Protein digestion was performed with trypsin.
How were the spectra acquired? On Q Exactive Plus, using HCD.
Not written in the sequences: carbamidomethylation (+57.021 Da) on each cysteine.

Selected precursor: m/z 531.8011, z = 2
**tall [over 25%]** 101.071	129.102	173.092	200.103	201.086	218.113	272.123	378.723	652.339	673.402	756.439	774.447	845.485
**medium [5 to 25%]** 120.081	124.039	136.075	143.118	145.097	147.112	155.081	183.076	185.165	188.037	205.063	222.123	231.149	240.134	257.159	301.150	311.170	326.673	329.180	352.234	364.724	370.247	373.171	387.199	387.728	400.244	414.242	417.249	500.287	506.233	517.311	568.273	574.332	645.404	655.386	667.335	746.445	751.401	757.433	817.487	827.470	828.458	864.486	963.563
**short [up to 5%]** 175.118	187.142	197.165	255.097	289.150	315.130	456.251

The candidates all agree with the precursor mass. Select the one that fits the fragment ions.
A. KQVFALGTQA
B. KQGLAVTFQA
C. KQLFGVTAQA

The answer is C, KQLFGVTAQA.

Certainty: confident
Fragment annotation: [(218.113, "y2"), (289.150, "y3"), (257.159, "b2"), (370.247, "b3"), (517.311, "b4"), (574.332, "b5"), (673.402, "b6"), (774.447, "b7"), (387.728, "b7++"), (845.485, "b8"), (200.103, "y2-H2O"), (201.086, "y2-NH3"), (272.123, "y3-NH3"), (373.171, "y4-NH3"), (240.134, "b2-NH3"), (352.234, "b3-H2O"), (500.287, "b4-NH3"), (655.386, "b6-H2O"), (756.439, "b7-H2O"), (378.723, "b7-H2O++"), (827.470, "b8-H2O"), (828.458, "b8-NH3"), (414.242, "b8-H2O++"), (645.404, "a6"), (817.487, "a8"), (145.097, "TA-CO internal"), (155.081, "TA-H2O internal"), (173.092, "TA internal"), (301.150, "TAQ internal"), (329.180, "GVTA internal"), (417.249, "LFGV internal"), (101.071, "imm. Q"), (120.081, "imm. F")]